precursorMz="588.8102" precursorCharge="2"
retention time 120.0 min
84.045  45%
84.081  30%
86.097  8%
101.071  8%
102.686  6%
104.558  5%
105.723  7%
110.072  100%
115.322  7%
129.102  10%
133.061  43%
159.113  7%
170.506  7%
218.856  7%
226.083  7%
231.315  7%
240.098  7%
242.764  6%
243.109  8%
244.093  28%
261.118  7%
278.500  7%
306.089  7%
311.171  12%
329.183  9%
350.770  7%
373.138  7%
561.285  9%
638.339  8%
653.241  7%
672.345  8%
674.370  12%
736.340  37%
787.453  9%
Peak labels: 84.045 -> immonium E-H2O, 84.081 -> immonium K-NH3, 86.097 -> immonium L/I, 101.071 -> immonium Q, 133.061 -> y1, 243.109 -> y2-H2O, 244.093 -> y2-NH3, 261.118 -> y2, 373.138 -> y3-NH3, 561.285 -> b5, 674.370 -> b6, 787.453 -> b7
Likeliest peptide: KTETTLIEQN
Confidence: 99%
Mods: none | Mass error: +2.1 ppm | Share of listed intensity explained: 43% | Protein's organism: Helicobacter pylori | Observed mass: 1175.606 Da | Specificity: one end was not made by the enzyme

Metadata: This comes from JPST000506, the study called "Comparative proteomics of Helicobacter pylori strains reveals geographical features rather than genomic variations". Conditions of this sample: organism: Helicobacter pylori. The protein sample was treated with trypsin for digestion.